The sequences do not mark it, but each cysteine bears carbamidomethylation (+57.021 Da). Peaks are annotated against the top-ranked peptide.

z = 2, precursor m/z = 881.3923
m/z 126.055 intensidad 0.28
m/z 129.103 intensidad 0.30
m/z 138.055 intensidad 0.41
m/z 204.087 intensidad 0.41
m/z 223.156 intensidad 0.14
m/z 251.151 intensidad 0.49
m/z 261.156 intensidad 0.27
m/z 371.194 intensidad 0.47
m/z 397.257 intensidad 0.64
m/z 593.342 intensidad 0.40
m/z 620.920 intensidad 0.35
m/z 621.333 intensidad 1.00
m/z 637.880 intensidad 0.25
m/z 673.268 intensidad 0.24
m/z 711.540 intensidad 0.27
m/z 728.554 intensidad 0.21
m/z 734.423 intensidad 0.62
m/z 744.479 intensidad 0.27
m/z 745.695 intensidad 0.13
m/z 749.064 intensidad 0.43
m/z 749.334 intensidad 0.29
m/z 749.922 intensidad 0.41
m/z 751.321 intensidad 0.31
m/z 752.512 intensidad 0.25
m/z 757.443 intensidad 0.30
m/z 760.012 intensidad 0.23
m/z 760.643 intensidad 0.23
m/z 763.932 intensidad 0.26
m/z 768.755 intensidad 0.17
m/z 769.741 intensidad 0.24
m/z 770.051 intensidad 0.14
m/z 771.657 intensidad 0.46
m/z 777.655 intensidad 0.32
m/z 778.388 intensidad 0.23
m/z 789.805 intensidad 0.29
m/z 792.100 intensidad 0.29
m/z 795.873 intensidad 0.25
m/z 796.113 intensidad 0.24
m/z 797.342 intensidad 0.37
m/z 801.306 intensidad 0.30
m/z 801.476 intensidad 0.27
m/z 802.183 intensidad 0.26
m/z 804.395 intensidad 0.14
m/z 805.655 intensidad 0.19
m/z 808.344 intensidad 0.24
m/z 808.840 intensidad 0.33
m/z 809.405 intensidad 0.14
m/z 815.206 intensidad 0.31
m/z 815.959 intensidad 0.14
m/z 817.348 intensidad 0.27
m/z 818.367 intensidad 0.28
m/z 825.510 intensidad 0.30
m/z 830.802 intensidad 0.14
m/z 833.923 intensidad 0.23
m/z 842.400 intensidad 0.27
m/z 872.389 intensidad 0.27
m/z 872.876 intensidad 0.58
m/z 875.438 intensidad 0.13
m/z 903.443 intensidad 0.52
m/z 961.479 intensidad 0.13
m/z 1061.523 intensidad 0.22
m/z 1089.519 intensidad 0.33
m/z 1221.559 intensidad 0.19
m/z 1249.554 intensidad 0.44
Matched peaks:
* 129.103 = y1-H2O
* 261.156 = y2
* 673.268 = y5
* 751.321 = b12^2
* 808.344 = b13^2
* 808.840 = b13^2 isotope
* 872.389 = precursor-H2O^2
* 872.876 = precursor-NH3^2
* 875.438 = a8
* 903.443 = b8
* 1061.523 = a9
* 1089.519 = b9
* 1221.559 = a10
* 1249.554 = b10
Best candidate: RETATCLAWCHDNK (confidence 0.90)
Mass error: -1.3 ppm
Bonds covered: 5 of 13
Species: Homo sapiens
Residues whose order the peaks leave open: R1-A8, H11-D12

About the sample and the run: Species: Homo sapiens. Recorded for this sample: strain: HEK293T; material: cells; treatment: paclitaxel (mitotic arrest); time: mitosis; medium: DMEM with 10% fetal bovine serum; extract: anti-FLAG immunoprecipitation, in-gel digest. The peptides result from digestion with trypsin. MS/MS on Q Exactive HF, fragmentation by HCD.